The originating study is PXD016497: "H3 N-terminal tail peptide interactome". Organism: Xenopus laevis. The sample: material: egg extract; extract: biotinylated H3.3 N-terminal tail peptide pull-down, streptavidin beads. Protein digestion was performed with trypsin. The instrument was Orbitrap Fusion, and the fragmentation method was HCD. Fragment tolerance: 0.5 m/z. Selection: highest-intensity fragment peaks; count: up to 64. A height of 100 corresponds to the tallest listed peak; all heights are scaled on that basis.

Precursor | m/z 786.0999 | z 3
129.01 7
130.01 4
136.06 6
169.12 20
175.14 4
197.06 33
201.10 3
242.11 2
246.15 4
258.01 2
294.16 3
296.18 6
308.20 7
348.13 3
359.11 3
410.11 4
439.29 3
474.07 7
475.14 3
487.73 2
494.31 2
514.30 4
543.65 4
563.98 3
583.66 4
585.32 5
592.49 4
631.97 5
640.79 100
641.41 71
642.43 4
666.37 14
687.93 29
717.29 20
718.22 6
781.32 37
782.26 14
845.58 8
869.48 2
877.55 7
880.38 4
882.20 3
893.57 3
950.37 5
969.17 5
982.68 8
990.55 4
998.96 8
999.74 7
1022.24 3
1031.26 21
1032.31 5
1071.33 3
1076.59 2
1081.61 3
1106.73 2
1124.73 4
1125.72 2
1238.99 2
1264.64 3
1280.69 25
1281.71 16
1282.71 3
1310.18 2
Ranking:
1) PVVPPIPM[Oxidation]NDPPPGFRDILLR (99%)
Mods: oxidation on M8
Elemental formula: C109H174N28O28S
Calculated mass: 2355.2773 Da
Explained intensity: 46%
Taxon: Xenopus laevis
Specificity: one end was not made by the enzyme
Ions assigned: {"640.79": "y11^2", "197.06": "b2", "687.93": "y18^3", "1280.69": "y11", "1031.26": "y18^2", "169.12": "a2", "1281.71": "y11 isotope", "982.68": "y17^2", "877.55": "y15^2", "296.18": "b3", "175.14": "y1", "592.49": "y10^2", "514.30": "y4", "1076.59": "b10"}